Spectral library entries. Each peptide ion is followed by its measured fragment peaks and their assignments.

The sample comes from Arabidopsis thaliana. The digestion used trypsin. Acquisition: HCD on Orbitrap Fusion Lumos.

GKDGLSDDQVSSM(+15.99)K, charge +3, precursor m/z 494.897
Peak: 468.212 / 100 (y(4))
Peak: 129.102 / 53 (y(1)-18)
Peak: 567.281 / 39 (y(5))
Peak: 404.214 / 39 (y(4)-64)
Peak: 916.400 / 25 (b(9))
Peak: 619.796 / 23
Peak: 473.239 / 20
Peak: 503.282 / 19 (y(5)-64)
Peak: 381.180 / 17 (y(3))
Peak: 587.796 / 16
Peak: 788.341 / 15 (b(8))
Peak: 678.312 / 15 (y(6)-17)
Peak: 673.316 / 14 (b(7))
Peak: 294.148 / 14 (y(2))
Peak: 186.123 / 13 (b(2))
Peak: 471.255 / 13 (b(5))
Peak: 805.368 / 12
Peak: 689.292 / 11
Peak: 488.901 / 10
Peak: 147.113 / 10 (y(1))
Peak: 680.334 / 9
Peak: 625.294 / 9
Peak: 226.118 / 9
Peak: 802.377 / 8
Peak: 558.288 / 8 (b(6))
Peak: 394.675 / 8 (b(8)^2+)
Peak: 178.354 / 8
Peak: 485.729 / 8
Peak: 738.376 / 8
Peak: 403.187 / 8
Peak: 438.224 / 8
Peak: 340.672 / 7
Peak: 456.232 / 7
Peak: 614.312 / 7
Peak: 244.092 / 7 (internal DQ)
Peak: 467.568 / 7
Peak: 203.066 / 7 (internal SD)
Peak: 286.140 / 7 (internal DGL)
Peak: 450.202 / 7 (y(4)-18)
Peak: 898.390 / 6 (b(9)-18)
Peak: 388.170 / 6
Peak: 230.150 / 6 (y(2)-64)
Peak: 318.093 / 6 (internal SDD)
Peak: 301.151 / 6 (b(3))
Peak: 594.788 / 6
Peak: 222.134 / 6
Peak: 580.788 / 6
Peak: 434.897 / 6
Peak: 530.285 / 6
Peak: 209.092 / 5
Peak: 339.167 / 5 (y(6)-18^2+)
Peak: 429.221 / 5
Peak: 173.128 / 5 (internal LS-28)
Peak: 727.376 / 5
Peak: 450.554 / 5
Peak: 201.123 / 5 (internal LS)
Peak: 562.281 / 5
Peak: 231.061 / 5 (internal DD)
Peak: 741.301 / 5
Peak: 470.723 / 5
Peak: 505.741 / 5
Peak: 543.276 / 5
Peak: 770.329 / 4 (b(8)-18)
Peak: 443.257 / 4
Match probability: 0.99